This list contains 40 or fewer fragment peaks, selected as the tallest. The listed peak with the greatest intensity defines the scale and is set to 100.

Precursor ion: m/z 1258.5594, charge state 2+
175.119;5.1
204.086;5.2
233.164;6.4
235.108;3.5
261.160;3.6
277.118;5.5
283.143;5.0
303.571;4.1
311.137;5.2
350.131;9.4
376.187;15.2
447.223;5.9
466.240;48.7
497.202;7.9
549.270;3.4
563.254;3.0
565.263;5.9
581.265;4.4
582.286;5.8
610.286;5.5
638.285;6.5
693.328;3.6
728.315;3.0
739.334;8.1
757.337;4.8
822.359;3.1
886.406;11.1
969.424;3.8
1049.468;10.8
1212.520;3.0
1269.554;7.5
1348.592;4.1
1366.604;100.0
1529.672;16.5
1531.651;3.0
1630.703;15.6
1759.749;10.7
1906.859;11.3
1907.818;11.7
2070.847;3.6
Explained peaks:
175.119  y1 +R
466.240  y4 +GAY
581.265  y5 +D
638.285  y6 +G
739.334  y7 +T
1049.468  y9 +YF
1212.520  y10 +Y
1269.554  y11 +G
1366.604  y12 +P
1529.672  y13 +Y
1759.749  y15 +ET
261.160  b2 +FL
376.187  b3 +D
447.223  b4 +A
610.286  b5 +Y
886.406  b7 +FE
1630.703  b13
563.254  y5-H2O
1348.592  y12-H2O
969.424  b8-H2O
233.164  a2
235.108  int. AY
277.118  int. FE
283.143  int. YF-CO
311.137  int. YF
350.131  int. DAY
497.202  int. DAYF
Peptide matches: {"FLDAYFETYPGYYFTGDGAYR": 0.99}
Monoisotopic mass: 2515.1008 Da
Precursor error: +1.4 ppm
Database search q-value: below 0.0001
Measured neutral mass: 2515.104 Da
Order not shown by the fragments: F1-L2, G18-Y20

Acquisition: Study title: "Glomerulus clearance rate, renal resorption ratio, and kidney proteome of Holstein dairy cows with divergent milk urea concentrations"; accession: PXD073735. This sample is of Bos taurus origin. Experimental condition: strain: German Holstein; material: kidney cortex and medulla; medium: total mixed ration, 15% crude protein. Cleaved with trypsin. Spectra were acquired on Q Exactive HF.